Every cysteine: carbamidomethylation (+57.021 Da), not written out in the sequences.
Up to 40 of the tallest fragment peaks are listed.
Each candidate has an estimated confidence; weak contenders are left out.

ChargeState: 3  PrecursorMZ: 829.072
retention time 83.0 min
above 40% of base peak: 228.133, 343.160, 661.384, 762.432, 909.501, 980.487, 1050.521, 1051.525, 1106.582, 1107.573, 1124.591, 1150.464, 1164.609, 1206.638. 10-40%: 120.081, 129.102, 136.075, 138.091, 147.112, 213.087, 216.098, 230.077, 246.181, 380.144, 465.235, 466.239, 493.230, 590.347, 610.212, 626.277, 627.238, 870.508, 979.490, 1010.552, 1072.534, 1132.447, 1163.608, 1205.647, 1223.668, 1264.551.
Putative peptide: no peptide assigned
Measured neutral mass: 2484.194 Da

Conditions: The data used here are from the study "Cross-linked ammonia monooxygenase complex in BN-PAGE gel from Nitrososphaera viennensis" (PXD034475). This one is from Nitrososphaera viennensis EN76. Membranes from ultracentrifugation, DDM extraction, BN-PAGE; AMO band cut and cross-linked in-gel with DSSO, trypsin digestion; nano-LC (UltiMate 3000 RSLC) on Q Exactive HF-X, with or without FAIMS at CV -40/-55/-70 V. Conditions of this sample: strain: EN76; material: membrane protein complex (ammonia monooxygenase band); treatment: DSSO cross-linking; medium: freshwater medium with ammonium chloride and pyruvate, continuous culture; extract: DDM membrane extract, BN-PAGE band 7. Proteins were digested with trypsin. Method used for fragmentation: HCD.